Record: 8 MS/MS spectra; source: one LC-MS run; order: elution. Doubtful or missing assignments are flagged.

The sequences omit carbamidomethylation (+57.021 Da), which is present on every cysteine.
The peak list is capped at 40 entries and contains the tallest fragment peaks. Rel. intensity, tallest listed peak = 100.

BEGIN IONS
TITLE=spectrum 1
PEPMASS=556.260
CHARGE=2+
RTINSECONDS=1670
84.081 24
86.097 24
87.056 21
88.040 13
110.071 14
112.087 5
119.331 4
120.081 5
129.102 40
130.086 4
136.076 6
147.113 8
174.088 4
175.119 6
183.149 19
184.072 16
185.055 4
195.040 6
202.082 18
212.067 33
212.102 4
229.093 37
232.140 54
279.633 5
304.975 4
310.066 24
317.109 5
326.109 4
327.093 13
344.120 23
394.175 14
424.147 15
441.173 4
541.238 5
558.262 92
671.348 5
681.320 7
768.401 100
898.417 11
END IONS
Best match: NNDPIPNN(+0.98)GR (firm, 99%)
PTMs: deamidation on N8; Backbone bonds with an ion: 6 of 9
Peak identities: 768.40 is y7 | 558.26 is y5 | 232.14 is y2 | 229.09 is b2 | 212.07 is b2-NH3 | 86.10 is immonium L/I | 344.12 is b3 | 87.06 is a1 | 424.15 is b4-NH3 | 327.09 is b3-NH3 | 88.04 is immonium D | 175.12 is y1 | 541.24 is y5-NH3 | 671.35 is y6 | 279.63 is y5²⁺ | 112.09 is immonium R-NH3 | 441.17 is b4 | 212.10 is int. PN | 326.11 is b3-H2O

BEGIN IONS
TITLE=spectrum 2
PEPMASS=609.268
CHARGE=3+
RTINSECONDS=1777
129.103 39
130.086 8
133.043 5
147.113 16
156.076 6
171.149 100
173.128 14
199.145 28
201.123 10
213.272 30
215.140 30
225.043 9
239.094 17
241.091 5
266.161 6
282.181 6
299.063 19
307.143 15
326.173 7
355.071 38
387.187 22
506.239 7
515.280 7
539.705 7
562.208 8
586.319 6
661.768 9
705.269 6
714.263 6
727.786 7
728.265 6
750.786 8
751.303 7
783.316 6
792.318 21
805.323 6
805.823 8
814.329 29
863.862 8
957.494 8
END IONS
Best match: VVTVIEHTQCDAQCK and a calcium ion in place of two protons (+37.947 Da), position not fixed by the fragments (tentative, 40%); alternatively something unlisted (tentative, 60%)
Peak identities: 171.15 is a2 | 129.10 is y1-H2O | 814.33 is y13²⁺ | 199.15 is b2 | 147.11 is y1 | 307.14 is y2 | 173.13 is int. VT-CO | 201.12 is int. VT | 805.82 is y13-NH3²⁺ | 863.86 is y14²⁺ | 130.09 is y1-NH3 | 506.24 is y4 | 282.18 is b3-H2O | 705.27 is y11-H2O²⁺ | 805.32 is y13-H2O²⁺ | 133.04 is immonium C(cam)

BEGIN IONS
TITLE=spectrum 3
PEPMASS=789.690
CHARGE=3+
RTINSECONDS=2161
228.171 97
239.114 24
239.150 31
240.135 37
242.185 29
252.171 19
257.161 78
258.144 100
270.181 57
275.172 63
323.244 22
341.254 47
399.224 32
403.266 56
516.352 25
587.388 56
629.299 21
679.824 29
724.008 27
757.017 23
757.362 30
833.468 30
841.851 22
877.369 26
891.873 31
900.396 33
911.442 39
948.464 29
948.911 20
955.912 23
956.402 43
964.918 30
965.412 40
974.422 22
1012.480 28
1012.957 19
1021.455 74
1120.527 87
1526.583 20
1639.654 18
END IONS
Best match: VKLES(+79.97)QEDTHGDDMDALKQK (firm, 98%)
PTMs: phosphorylation on S5; Backbone bonds with an ion: 9 of 19
Peak identities: 258.14 is y2-NH3 | 228.17 is b2 | 1120.53 is y10 | 257.16 is y2-H2O | 1021.46 is y18-H3PO4²⁺ | 275.17 is y2 | 587.39 is y5 | 403.27 is y3 | 341.25 is b3 | 965.41 is y17-H3PO4²⁺ 13C | 911.44 is b8-H3PO4 | 900.40 is y16-H3PO4²⁺ | 964.92 is y17-H3PO4²⁺ | 242.19 is int. KL | 679.82 is y12²⁺ | 877.37 is b7-NH3 | 516.35 is y4 | 239.11 is int. TH | 323.24 is b3-H2O | 841.85 is b15-H3PO4²⁺ | 629.30 is y11²⁺

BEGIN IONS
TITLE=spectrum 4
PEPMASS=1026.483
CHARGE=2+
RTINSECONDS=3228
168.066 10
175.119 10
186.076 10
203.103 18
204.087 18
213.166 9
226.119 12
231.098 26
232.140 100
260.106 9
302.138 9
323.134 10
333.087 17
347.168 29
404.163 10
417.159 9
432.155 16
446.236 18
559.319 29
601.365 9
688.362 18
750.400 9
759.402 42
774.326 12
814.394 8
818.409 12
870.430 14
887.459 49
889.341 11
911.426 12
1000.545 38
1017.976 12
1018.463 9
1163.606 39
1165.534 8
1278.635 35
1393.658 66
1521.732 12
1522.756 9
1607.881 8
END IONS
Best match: TEADNKDDYIQAELVDGR (fair, 75%); alternatively something unlisted (speculative, 25%)
Peak identities: 232.14 is y2 | 1393.66 is y12 | 887.46 is y8 | 759.40 is y7 | 1163.61 is y10 | 1000.55 is y9 | 1278.64 is y11 | 347.17 is y3 | 559.32 is y5 | 231.10 is b2 | 203.10 is a2 | 688.36 is y6 | 446.24 is y4 | 870.43 is y8-NH3 | 1017.98 is parent-NH3²⁺ | 818.41 is y14²⁺ | 911.43 is y16²⁺ | 774.33 is b7 | 175.12 is y1 | 302.14 is b3 | 417.16 is b4

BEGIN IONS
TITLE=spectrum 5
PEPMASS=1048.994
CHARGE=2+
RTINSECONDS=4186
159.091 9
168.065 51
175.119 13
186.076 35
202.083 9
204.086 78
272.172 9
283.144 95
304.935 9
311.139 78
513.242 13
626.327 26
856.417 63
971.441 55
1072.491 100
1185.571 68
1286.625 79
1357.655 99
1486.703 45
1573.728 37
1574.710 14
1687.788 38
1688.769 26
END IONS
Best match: FYVNSEATLTDTELD(-18.01)GSPR (fair, 65%); alternatively FYVNSEATLTDTELDGS(-18.01)PR (speculative, 25%)
Peak identities for the first candidate: 1072.49 is y10 | 1357.66 is y13 | 283.14 is a2 | 1286.63 is y12 | 311.14 is b2 | 1185.57 is y11 | 856.42 is y8 | 971.44 is y9 | 1486.70 is y14 | 1687.79 is y16 | 1573.73 is y15 | 626.33 is y6 | 513.24 is y5 | 175.12 is y1 | 202.08 is int. NS | 272.17 is y2

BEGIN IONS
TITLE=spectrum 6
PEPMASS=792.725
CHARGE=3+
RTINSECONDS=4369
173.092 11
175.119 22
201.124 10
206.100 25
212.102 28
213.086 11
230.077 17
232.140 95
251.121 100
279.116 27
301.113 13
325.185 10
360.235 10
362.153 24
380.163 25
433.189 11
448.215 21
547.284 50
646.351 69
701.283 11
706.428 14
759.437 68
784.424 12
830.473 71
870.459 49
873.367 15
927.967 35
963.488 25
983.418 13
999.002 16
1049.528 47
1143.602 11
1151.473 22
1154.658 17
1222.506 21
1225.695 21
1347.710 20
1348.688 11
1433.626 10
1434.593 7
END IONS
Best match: MFTAAN(+0.98)GDRADAPNIAIVVTDGR (firm, 99%)
PTMs: deamidation on N6; Backbone bonds with an ion: 16 of 22
Peak identities: 251.12 is a2 | 232.14 is y2 | 830.47 is y8 | 646.35 is y6 | 759.44 is y7 | 547.28 is y5 | 870.46 is y17²⁺ | 1049.53 is y21²⁺ | 927.97 is y18²⁺ | 212.10 is int. PN | 279.12 is b2 | 963.49 is y19²⁺ | 380.16 is b3 | 362.15 is b3-H2O | 175.12 is y1 | 1151.47 is b11 | 1225.70 is y12 | 448.22 is y4 | 1222.51 is b12 | 1154.66 is y11 | 999.00 is y20²⁺ | 784.42 is y15²⁺ | 433.19 is b4-H2O | 173.09 is int. TA | 325.19 is int. PNI | 201.12 is int. VT | 1433.63 is b14

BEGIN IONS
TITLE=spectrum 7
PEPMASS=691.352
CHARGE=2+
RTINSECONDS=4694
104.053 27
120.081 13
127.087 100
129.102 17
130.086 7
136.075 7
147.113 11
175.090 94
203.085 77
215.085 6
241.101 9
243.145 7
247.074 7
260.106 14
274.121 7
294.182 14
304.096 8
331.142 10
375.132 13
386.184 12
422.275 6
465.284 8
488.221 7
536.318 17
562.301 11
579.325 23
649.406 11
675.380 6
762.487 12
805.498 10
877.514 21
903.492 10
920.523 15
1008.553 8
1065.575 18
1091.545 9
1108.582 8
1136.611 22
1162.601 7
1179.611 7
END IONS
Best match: AMAGMDLINK(+43.01)FK (good, 85%); alternatively something unlisted (speculative, 15%)
PTMs: carbamylation on K10; Backbone bonds with an ion: 9 of 11
Peak identities: 175.09 is a2 | 203.09 is b2 | 104.05 is immonium M | 579.33 is y4 | 129.10 is y1-H2O | 920.52 is y7 | 260.11 is int. MAG | 294.18 is y2 | 375.13 is int. AGMD | 120.08 is immonium F | 562.30 is y4-NH3 | 147.11 is y1 | 903.49 is y7-NH3 | 331.14 is b4 | 805.50 is y6 | 1091.55 is y9-NH3 | 304.10 is int. GMD | 1108.58 is y9 | 465.28 is y3 | 1179.61 is y10 | 247.07 is int. MD | 1162.60 is y10-NH3 | 274.12 is b3 | 130.09 is y1-NH3 | 675.38 is y5-NH3

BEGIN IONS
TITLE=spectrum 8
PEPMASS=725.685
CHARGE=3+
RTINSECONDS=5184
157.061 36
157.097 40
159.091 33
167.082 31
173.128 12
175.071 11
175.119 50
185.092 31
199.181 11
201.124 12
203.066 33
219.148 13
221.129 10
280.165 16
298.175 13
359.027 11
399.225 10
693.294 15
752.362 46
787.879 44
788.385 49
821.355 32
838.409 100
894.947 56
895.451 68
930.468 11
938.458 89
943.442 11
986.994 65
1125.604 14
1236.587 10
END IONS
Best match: unassigned

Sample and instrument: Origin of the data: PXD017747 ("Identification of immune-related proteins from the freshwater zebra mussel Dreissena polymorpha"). In terms of species, the sample is from Dreissena polymorpha. Protease for the digest: trypsin. Spectra were acquired on Q Exactive HF.